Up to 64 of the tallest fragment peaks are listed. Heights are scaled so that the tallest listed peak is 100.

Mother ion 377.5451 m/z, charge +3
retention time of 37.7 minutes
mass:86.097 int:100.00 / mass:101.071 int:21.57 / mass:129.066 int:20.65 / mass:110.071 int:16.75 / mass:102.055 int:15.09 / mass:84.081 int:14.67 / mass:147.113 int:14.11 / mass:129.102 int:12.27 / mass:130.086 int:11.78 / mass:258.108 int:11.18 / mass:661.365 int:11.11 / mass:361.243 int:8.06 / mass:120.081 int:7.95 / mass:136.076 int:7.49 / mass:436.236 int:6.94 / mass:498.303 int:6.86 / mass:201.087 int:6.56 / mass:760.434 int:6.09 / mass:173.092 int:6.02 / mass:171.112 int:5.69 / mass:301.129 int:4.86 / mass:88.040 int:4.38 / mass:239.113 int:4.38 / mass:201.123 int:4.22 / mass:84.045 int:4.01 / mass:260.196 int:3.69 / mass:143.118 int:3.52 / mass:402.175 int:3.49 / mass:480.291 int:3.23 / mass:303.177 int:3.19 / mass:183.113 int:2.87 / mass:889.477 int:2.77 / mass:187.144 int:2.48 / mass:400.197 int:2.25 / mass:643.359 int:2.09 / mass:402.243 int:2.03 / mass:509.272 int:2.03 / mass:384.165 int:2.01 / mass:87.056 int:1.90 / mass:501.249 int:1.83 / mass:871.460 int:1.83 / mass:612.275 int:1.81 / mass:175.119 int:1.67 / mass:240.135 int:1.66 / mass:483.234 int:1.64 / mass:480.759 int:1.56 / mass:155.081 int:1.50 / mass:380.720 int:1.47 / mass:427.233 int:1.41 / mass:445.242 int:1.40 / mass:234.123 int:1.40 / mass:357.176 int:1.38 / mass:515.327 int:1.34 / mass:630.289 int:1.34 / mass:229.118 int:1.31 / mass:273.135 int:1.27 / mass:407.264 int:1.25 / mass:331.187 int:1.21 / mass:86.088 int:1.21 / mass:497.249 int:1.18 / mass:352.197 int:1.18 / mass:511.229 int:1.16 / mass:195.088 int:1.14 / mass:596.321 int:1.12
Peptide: LGAEVYHTLK
Chance of being right: 99%
Modifications: none; Monoisotopic mass: 1129.6132 Da; Error: +0.3 ppm; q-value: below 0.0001; Protein: Gamma-enolase (ENO2, P09104); Location: 184-193; Species: Homo sapiens
Peak identities:
84.045 → imm(E-18)
84.081 → imm(K-17)
86.097 → imm(L/I)
101.071 → internal GA-28
102.055 → imm(E)
110.071 → imm(H)
129.066 → internal GA
129.102 → y1-18
130.086 → y1-17
136.076 → imm(Y)
143.118 → a2
147.113 → y1
171.112 → b2
173.092 → internal AE-28
201.087 → internal AE
201.123 → internal EV-28
229.118 → internal EV
239.113 → internal HT
258.108 → internal GAE
260.196 → y2
273.135 → internal YH-28
301.129 → internal YH
331.187 → y5^2
352.197 → internal HTL
357.176 → internal GAEV
361.243 → y3
380.720 → y6^2
384.165 → internal YHT-18
400.197 → internal VYH
402.175 → internal YHT
436.236 → y7-18^2
445.242 → y7^2
480.291 → y4-18
480.759 → y8^2
498.303 → y4
501.249 → internal VYHT
509.272 → y9^2
643.359 → y5-18
661.365 → y5
760.434 → y6
871.460 → y7-18
889.477 → y7

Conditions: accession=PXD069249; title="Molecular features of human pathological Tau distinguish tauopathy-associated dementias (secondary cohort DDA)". Species of origin: Homo sapiens. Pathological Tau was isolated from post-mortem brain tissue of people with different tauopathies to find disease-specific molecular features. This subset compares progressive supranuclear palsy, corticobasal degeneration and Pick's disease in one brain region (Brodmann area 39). Experimental condition: material: brain tissue, Brodmann area 39; extract: sarkosyl-insoluble fraction; clinical group: corticobasal degeneration. Enzyme: trypsin. Spectra were acquired by HCD fragmentation; the instrument was Q Exactive HF.